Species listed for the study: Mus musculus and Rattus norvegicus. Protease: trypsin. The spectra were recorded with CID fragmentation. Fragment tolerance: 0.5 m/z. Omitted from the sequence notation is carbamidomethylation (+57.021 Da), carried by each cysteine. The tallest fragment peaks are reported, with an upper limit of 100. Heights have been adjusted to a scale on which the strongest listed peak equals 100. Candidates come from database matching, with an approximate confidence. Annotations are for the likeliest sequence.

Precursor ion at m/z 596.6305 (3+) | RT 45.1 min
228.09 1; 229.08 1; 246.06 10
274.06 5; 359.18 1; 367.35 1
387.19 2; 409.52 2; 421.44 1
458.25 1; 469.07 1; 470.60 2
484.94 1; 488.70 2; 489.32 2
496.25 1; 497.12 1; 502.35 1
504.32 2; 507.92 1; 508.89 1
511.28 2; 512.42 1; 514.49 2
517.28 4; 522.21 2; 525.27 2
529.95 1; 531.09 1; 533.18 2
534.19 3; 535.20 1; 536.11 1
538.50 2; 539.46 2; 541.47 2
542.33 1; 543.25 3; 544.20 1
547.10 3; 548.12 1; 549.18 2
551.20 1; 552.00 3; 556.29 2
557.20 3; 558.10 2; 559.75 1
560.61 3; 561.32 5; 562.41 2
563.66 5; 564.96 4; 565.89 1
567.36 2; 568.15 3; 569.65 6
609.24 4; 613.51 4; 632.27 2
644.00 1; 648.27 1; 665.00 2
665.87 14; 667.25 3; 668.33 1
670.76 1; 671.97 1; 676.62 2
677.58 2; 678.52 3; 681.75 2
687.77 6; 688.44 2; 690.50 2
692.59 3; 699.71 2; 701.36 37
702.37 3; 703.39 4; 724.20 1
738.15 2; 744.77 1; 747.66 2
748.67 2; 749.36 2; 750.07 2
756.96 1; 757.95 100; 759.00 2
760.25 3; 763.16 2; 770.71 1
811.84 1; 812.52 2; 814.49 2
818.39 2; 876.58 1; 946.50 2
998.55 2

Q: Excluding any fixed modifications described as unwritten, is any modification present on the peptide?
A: Nope.

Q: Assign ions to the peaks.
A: 757.95 -> y13^2+, 701.36 -> y12^2+, 665.87 -> y11^2+, 246.06 -> a2, 274.06 -> b2, 517.28 -> y4, 703.39 -> y6, 609.24 -> y10^2+, 387.19 -> b3, 632.27 -> y5

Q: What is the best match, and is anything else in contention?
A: CIIALRDQDADNLDR
How sure: 0.99

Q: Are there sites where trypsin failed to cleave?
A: 1, on the C-terminal side of R6.